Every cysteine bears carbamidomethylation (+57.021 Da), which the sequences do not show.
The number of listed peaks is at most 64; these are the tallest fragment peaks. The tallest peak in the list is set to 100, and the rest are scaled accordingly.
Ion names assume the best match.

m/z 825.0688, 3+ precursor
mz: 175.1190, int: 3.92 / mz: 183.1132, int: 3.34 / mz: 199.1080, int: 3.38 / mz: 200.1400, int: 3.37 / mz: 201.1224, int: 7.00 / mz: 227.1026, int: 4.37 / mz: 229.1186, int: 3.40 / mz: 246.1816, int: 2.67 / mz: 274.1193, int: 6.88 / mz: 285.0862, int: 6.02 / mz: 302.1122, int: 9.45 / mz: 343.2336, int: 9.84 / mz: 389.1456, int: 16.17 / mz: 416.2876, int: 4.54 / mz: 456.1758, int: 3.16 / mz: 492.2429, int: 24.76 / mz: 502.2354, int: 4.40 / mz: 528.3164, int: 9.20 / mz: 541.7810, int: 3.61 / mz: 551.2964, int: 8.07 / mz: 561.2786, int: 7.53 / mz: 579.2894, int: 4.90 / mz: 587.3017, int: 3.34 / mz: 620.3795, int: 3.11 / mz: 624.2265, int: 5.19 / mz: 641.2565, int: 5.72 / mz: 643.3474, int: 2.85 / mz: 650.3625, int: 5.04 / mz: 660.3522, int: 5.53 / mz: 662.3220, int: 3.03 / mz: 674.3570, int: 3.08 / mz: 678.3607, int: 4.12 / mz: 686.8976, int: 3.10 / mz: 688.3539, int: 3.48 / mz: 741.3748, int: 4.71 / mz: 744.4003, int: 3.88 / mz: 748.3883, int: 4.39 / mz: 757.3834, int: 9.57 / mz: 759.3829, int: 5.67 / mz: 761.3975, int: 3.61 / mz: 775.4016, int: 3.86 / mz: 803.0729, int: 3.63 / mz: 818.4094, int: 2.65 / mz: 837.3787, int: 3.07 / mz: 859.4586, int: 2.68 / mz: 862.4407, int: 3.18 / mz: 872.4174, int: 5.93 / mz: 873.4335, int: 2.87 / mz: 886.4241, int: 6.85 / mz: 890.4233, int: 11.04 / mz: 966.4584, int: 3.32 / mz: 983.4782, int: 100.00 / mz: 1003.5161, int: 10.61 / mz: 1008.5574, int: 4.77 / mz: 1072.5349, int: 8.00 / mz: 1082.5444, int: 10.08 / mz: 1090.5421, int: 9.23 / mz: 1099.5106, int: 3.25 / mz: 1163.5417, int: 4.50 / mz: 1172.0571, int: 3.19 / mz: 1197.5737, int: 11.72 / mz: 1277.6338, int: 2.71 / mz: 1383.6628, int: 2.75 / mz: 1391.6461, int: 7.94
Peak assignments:
246.1816: y2
343.2336: y3
528.3164: y6
643.3474: y7
757.3834: y8
886.4241: y9
983.4782: y10
492.2429: y10(2+)
1082.5444: y11
541.7810: y11(2+)
1197.5737: y12
1383.6628: y13
1072.5349: y20(2+)
229.1186: b2
587.3017: b5
688.3539: b6
759.3829: b7
890.4233: b8
1003.5161: b9
1090.5421: b10
1391.6461: b12
966.4584: y10-17
741.3748: b7-18
872.4174: b8-18
201.1224: a2
660.3522: a6
199.1080: internal PE-28
227.1026: internal PE
274.1193: internal SW
302.1122: internal WD
389.1456: internal SWD
456.1758: internal PEND
Proposed sequence: EVTKETAMLSWDVPENDGGAPVK
Match probability: 99%
Other contenders: none close
Modified residues: none
Formula: C107H169N27O38S
Calculated mass: 2472.1843 Da
Mass error: +0.1 ppm
Explained intensity: 71%
Source protein: Titin (Ttn, A2ASS6)
Location: 28077-28099
Observed mass: 2472.185 Da

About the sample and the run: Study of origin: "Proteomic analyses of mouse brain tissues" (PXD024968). Biological source: Mus musculus. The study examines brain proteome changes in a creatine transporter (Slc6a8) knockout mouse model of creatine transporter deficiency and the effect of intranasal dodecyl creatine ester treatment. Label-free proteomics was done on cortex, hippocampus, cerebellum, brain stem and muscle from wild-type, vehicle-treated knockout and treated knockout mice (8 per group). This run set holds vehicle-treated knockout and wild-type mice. The peptides result from digestion with trypsin. The instrument was Q Exactive HF, and the fragmentation method was HCD.